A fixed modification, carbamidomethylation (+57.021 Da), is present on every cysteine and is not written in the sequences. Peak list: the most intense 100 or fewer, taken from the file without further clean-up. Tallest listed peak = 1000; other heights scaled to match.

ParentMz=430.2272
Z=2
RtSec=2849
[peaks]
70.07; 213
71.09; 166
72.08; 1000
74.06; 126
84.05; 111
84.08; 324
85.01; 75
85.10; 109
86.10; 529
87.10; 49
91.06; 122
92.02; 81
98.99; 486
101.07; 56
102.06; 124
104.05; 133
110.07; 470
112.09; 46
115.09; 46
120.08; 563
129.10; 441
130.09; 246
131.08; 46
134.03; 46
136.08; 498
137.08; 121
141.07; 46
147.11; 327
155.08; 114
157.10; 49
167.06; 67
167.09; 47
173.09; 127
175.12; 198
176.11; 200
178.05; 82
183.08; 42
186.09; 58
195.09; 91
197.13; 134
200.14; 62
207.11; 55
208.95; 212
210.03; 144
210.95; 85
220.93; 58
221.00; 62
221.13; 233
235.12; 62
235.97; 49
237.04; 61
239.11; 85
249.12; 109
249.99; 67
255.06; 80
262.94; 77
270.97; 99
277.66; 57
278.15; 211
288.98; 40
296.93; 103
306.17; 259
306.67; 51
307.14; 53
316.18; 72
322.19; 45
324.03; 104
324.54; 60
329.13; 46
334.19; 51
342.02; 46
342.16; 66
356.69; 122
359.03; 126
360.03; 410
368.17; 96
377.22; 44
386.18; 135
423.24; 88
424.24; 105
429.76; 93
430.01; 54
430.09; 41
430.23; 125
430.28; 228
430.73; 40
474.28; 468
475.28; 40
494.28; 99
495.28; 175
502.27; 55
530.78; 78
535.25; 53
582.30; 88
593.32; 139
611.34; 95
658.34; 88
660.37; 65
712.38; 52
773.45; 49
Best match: FTHPVMK (confidence 99%)
Mods: none; Calculated mass: 858.4422 Da; Explained intensity: 44%; Neutral mass: 858.440 Da
Interpreted peaks: [(147.11, "y(1)"), (278.15, "y(2)"), (377.22, "y(3)"), (474.28, "y(4)"), (611.34, "y(5)"), (306.17, "y(5)^2"), (712.38, "y(6)"), (356.69, "y(6)^2"), (249.12, "b(2)"), (386.18, "b(3)"), (582.30, "b(5)"), (129.10, "y(1)-H2O"), (130.09, "y(1)-NH3"), (368.17, "b(3)-H2O"), (221.13, "a(2)"), (430.23, "p^2"), (334.19, "internal-HPV"), (70.07, "immonium P"), (72.08, "immonium V"), (74.06, "immonium T"), (84.08, "immonium K-NH3"), (104.05, "immonium M"), (110.07, "immonium H"), (120.08, "immonium F"), (306.67, "y(5)^2 13C"), (430.73, "p^2 13C"), (475.28, "y(4) 13C")]

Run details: Enzyme: trypsin. Spectra from Q Exactive.